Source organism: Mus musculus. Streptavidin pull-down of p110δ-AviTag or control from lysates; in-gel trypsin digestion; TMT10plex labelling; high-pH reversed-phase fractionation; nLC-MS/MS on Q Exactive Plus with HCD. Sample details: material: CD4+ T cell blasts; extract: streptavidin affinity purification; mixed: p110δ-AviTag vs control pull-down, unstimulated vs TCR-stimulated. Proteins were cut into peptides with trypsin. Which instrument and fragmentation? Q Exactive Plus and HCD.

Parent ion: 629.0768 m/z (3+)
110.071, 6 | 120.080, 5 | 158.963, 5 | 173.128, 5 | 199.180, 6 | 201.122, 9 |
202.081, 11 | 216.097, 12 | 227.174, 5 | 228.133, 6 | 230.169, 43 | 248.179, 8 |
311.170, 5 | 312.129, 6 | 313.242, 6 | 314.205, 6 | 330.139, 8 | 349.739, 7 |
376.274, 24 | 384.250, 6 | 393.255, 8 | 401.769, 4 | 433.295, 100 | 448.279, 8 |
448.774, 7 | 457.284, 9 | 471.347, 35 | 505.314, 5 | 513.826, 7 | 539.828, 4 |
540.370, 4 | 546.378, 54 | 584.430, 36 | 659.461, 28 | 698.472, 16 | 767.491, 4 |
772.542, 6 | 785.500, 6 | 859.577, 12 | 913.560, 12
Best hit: K(tmt)LINSQISLLIGK(tmt) - 95%
PTMs: a TMT 6/10/11-plex tag on K1 and a TMT 6/10/11-plex tag on K13 | Calculated monoisotopic mass: 1884.2178 Da | Precursor mass error: -4.9 ppm | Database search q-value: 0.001 | Source protein: Phosphatidylinositol 4,5-bisphosphate 3-kinase catalytic subunit delta isoform (Pik3cd, O35904) | Protein positions: 111-123 | Taxon: Mus musculus | Precursor neutral mass: 1884.209 Da | Residues the ladder does not order: K1-L2
Ions assigned:
m/z 173.13: internal-IS-28
m/z 201.12: internal-IS
m/z 202.08: internal-NS
m/z 216.10: internal-SQ
m/z 227.17: b2-18(2+)
m/z 228.13: internal-IN
m/z 230.17: whole tag
m/z 312.13: internal-NSQ-18
m/z 314.21: internal-ISL
m/z 330.14: internal-NSQ
m/z 349.74: b4(2+)
m/z 376.27: y1
m/z 384.25: b5-18(2+)
m/z 393.26: b5(2+)
m/z 433.30: y2
m/z 448.28: b6-18(2+)
m/z 448.77: b6-17(2+)
m/z 457.28: b6(2+)
m/z 471.35: b2
m/z 505.31: b7-17(2+)
m/z 513.83: b7(2+)
m/z 546.38: y3
m/z 584.43: b3
m/z 659.46: y4
m/z 698.47: b4
m/z 767.49: b5-18
m/z 772.54: y5
m/z 785.50: b5
m/z 859.58: y6
m/z 913.56: b6